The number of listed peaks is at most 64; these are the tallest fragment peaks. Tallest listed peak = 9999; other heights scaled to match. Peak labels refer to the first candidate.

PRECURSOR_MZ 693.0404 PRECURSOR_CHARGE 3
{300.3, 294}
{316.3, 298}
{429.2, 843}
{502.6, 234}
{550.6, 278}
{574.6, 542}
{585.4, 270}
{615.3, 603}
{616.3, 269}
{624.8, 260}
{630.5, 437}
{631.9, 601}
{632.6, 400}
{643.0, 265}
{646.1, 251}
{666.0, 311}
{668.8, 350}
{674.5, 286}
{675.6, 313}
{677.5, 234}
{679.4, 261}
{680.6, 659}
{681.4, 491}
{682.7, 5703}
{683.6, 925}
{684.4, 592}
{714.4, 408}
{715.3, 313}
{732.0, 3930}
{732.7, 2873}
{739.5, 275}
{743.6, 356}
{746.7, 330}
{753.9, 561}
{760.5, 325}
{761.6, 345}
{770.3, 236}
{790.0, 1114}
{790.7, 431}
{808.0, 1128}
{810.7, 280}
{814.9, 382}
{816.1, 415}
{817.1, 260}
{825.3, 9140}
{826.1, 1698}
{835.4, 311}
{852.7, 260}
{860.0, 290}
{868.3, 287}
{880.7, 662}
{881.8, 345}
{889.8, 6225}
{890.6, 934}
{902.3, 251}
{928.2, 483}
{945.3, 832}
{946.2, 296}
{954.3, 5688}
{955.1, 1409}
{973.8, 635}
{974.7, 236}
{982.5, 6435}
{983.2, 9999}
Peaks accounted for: 743.6 [y6+]; 631.9 [y10++]; 682.7 [y11++]; 732.0 [y12++]; 825.3 [y13++]; 889.8 [y14++]; 954.3 [y15++]; 982.5 [y16++]; 300.3 [b3+]; 429.2 [b4+]; 615.3 [b5+]; 714.4 [b6+]; 945.3 [y15-H2O++]; 616.3 [b5+ 13C]
Potential peptides:
- IGEEWVTDLYQLQNLKK (0.99)
Molecular formula: C95H149N23O29 | Precursor mass error: +4.9 ppm | Share of listed intensity explained: 54% | Residues the ladder does not order: D8-Q11, L12-K17

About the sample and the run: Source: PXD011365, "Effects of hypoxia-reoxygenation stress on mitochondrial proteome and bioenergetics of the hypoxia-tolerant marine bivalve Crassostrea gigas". The analysed material came from Magallana gigas. The sample: material: gill mitochondria. Protease used: trypsin. Fragmented by CID. Expect fragment mass errors of up to 0.5 m/z.